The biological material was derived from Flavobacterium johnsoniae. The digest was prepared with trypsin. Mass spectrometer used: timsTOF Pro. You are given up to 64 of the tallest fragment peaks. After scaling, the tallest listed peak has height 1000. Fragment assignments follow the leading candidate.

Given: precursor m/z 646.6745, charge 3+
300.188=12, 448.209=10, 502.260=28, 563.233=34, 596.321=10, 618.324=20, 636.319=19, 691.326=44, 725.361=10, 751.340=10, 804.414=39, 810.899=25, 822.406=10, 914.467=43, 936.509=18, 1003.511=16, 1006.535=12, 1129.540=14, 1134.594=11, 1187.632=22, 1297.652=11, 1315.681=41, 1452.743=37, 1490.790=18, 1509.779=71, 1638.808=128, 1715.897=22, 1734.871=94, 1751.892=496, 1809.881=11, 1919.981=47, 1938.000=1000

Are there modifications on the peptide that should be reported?
No.

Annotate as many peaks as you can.
448.209 y4 | 563.233 y5 +D | 691.326 y6 +K | 804.414 y7 +I | 1003.511 y9 +AQ | 502.260 y9²⁺ | 1187.632 y11 +AI | 1315.681 y12 +Q | 1452.743 y13 +H | 1509.779 y14 +G | 1638.808 y15 +E | 1751.892 y16 +L | 300.188 b3 +SVL | 822.406 b8 | 1006.535 b10 +IA | 1134.594 b11 +Q | 1490.790 b14 +IKD | 1734.871 b16 +ED | 914.467 y8-H2O | 1297.652 y12-H2O | 810.899 y15-H2O²⁺ | 1938.000 parent

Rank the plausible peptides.
SVLEGHQAIAQIKDEDGK
Reliability: confident, 99%
Next best: n/a

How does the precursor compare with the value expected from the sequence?
The error is +8.4 ppm relative to the theoretical m/z of 646.6691.

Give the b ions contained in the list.
b3, b8, b10, b11, b14 and b16.